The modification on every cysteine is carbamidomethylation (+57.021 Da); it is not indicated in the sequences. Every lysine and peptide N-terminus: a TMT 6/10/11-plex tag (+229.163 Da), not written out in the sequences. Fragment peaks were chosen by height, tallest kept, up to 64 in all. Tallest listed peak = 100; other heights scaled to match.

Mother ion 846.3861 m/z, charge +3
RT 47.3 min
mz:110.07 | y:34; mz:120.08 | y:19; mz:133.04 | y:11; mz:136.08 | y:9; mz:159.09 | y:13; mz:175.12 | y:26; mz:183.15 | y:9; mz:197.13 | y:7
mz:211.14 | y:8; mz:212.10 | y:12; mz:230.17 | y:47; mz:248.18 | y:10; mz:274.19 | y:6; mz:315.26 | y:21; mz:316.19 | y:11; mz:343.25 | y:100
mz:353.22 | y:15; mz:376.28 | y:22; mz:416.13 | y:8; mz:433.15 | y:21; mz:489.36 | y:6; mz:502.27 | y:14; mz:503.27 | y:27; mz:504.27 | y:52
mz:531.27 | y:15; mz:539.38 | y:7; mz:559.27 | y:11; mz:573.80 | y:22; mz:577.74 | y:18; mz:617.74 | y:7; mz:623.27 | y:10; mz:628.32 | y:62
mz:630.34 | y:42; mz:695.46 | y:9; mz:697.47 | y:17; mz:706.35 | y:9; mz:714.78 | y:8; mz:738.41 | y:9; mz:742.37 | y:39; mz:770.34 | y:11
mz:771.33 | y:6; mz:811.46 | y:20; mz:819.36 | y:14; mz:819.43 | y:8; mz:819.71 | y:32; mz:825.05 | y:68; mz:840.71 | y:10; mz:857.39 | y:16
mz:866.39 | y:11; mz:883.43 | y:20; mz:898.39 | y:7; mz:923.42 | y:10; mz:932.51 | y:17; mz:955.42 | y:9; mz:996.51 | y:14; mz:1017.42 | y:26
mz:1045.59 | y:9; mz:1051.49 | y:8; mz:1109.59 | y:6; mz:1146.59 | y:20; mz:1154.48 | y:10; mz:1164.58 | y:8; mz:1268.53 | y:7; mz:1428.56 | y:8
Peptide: M(ox)MDFLLLCNHCDNPPCVR
Conf.: 0.55
Competing matches: MM(ox)DFLLLCNHCDNPPCVR (0.45)
The fragments leave the site open.
Neutral mass: 2536.136 Da
Annotated peaks for the leading candidate: 175.12 y1+, 274.19 y2+, 531.27 y4+, 628.32 y5+, 742.37 y6+, 857.39 y7+, 1017.42 y8+, 1154.48 y9+, 577.74 y9++, 1268.53 y10+, 1428.56 y11+, 714.78 y11++, 771.33 y12++, 623.27 b3+, 770.34 b4+, 883.43 b5+, 996.51 b6+, 1109.59 b7+, 898.39 b12++, 955.42 b13++, 819.36 y13-NH3++, 559.27 b3-CH4SO+, 706.35 b4-CH4SO+, 932.51 b6-CH4SO+, 1045.59 b7-CH4SO+, 825.05 parent-CH4SO+++, 840.71 parent-NH3+++, 110.07 immonium H, 120.08 immonium F, 133.04 immonium C(cam), 230.17 cleaved tag

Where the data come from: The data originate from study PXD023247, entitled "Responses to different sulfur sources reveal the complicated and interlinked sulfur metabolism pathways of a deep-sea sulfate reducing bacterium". The origin of the sample is Oceanidesulfovibrio marinus. Sample conditions: run type: fraction series; strain: CS1; material: cells. Digest: trypsin. Instrument = Q Exactive Plus; fragmentation = HCD.